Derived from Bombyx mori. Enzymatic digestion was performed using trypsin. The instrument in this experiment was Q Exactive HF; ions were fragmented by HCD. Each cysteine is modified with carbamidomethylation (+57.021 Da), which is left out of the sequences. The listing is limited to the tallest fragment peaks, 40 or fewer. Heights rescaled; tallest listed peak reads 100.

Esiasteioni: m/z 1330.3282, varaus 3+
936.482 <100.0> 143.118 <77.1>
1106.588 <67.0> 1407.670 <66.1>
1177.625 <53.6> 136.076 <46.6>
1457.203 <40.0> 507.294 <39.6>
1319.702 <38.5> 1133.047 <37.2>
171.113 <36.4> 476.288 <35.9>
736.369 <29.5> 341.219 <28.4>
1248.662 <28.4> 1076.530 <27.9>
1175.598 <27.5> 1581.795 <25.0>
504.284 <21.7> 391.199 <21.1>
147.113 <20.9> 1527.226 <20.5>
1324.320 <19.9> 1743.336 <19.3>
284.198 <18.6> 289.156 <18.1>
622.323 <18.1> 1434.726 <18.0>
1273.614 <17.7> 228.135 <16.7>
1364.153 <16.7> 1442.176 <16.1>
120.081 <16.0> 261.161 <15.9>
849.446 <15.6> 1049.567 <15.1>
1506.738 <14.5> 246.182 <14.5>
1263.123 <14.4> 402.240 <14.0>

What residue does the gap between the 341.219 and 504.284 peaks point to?
A residue mass of 163.063, that of tyrosine (Y), matches the observed gap of 163.065.

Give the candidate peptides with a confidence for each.
GILGYTEDQVVSSDFIGDSHSSIFDAAAGISLNDNFVK [near certain, 99%]

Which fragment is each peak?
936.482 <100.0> [y8] 143.118 <77.1> [a2]
1106.588 <67.0> [y10] 1407.670 <66.1> [y27++]
1177.625 <53.6> [y11] 136.076 <46.6> [imm Y]
1457.203 <40.0> [y28++] 507.294 <39.6> [y4]
1319.702 <38.5> [y13] 1133.047 <37.2> [y22++]
171.113 <36.4> [b2] 476.288 <35.9> [a5]
736.369 <29.5> [y6] 341.219 <28.4> [b4]
1248.662 <28.4> [y12] 1076.530 <27.9> [b10]
1175.598 <27.5> [b11] 1581.795 <25.0> [y15]
504.284 <21.7> [b5] 391.199 <21.1> [unassigned]
147.113 <20.9> [y1] 1527.226 <20.5> [b30++]
1324.320 <19.9> [p-H2O+++] 1743.336 <19.3> [y33++]
284.198 <18.6> [b3] 289.156 <18.1> [unassigned]
622.323 <18.1> [y5] 1434.726 <18.0> [y14]
1273.614 <17.7> [y36+++] 228.135 <16.7> [int. QV]
1364.153 <16.7> [y26++] 1442.176 <16.1> [b28++]
120.081 <16.0> [imm F] 261.161 <15.9> [int. FI]
849.446 <15.6> [y7] 1049.567 <15.1> [y9]
1506.738 <14.5> [y29++] 246.182 <14.5> [y2]
1263.123 <14.4> [y24++] 402.240 <14.0> [unassigned]